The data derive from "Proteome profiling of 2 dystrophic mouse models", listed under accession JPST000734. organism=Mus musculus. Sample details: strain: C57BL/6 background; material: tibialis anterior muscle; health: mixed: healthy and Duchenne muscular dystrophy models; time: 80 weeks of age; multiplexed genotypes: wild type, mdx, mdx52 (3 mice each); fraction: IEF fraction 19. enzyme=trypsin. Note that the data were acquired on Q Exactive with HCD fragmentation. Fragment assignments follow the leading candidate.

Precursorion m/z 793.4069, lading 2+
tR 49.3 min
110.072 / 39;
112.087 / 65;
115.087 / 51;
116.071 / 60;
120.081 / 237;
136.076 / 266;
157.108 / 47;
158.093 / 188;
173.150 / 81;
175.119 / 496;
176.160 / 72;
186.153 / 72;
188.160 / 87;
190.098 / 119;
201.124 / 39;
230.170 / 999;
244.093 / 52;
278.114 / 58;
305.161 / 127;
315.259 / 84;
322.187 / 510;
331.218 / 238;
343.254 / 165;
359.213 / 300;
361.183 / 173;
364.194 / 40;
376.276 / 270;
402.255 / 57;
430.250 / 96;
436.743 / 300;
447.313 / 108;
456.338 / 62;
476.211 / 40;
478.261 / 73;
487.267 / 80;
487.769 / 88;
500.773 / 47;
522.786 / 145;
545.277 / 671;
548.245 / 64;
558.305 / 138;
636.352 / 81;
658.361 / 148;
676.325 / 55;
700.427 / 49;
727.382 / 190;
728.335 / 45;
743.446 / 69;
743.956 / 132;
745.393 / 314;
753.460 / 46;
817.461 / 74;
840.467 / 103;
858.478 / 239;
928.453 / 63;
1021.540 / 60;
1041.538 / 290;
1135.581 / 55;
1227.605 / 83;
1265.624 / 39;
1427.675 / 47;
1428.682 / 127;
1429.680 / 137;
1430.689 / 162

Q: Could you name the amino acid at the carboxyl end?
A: Arginine (R).

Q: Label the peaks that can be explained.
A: 175.12: y1 +R, 322.19: y2 +F, 728.34: y5 +YNE, 928.45: y7 +SL, 1041.54: y8 +L, 1227.61: y10 +AD, 359.21: b1 +[TMT6plex]-E, 430.25: b2 +A, 545.28: b3 +D, 658.36: b4 +L, 745.39: b5 +S, 858.48: b6 +L, 1021.54: b7 +Y, 1135.58: b8 +N, 157.11: y1-H2O, 158.09: y1-NH3, 305.16: y2-NH3, 548.25: y4-NH3, 727.38: b5-H2O, 840.47: b6-H2O, 331.22: a1, 402.26: a2, 201.12: internal LS, 244.09: internal NE, 278.11: internal YN, 112.09: imm(R-NH3), 120.08: imm(F), 136.08: imm(Y), 230.17: intact tag

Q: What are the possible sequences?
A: {"[TMT6plex]-EADLSLYNEFR": "99%"}

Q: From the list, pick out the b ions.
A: b1, b2, b3, b4, b5, b6, b7 and b8.